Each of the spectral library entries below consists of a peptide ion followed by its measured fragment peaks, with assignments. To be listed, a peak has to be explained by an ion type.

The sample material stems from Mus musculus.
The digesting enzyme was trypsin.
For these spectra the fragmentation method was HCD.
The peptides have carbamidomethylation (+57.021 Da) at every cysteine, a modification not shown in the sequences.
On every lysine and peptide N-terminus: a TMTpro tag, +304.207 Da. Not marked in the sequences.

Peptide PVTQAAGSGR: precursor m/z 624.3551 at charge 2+
158.092;47 y1-NH3
175.119;76 y1
215.114;29 y2-NH3
302.146;24 y3-NH3
305.214;68 whole tag
359.168;28 y4-NH3
376.194;28 y4
430.205;14 y5-NH3
447.232;30 y5
473.342;26 a2
501.336;89 b2
518.269;41 y6
602.384;32 b3
615.349;86 parent-H2O++
646.326;35 y7
730.442;60 b4
747.374;100 y8
801.480;65 b5
846.443;50 y9
872.517;67 b6
929.539;32 b7
Conf.: very strong

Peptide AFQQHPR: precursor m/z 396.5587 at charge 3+
120.081;100 imm(F)
158.092;5 y1-NH3
175.119;39 y1
205.119;6 y3++
235.119;4 internal HP
254.161;3 y2-H2O
255.145;13 y2-NH3
260.635;2 y4-NH3++
272.172;72 y2
276.135;3 internal FQ
305.214;10 whole tag
324.664;2 y5-NH3++
348.257;15 a1
376.252;86 b1
392.204;3 y3-NH3
409.231;28 y3
495.326;8 a2
519.279;4 y4-H2O
520.262;10 y4-NH3
523.321;38 b2
537.290;25 y4
623.384;4 a3
648.321;17 y5-NH3
651.379;21 b3
665.348;12 y5
751.443;3 a4
762.413;3 b4-NH3
779.438;9 b4
795.391;4 y6-NH3
812.416;14 y6
Conf.: very strong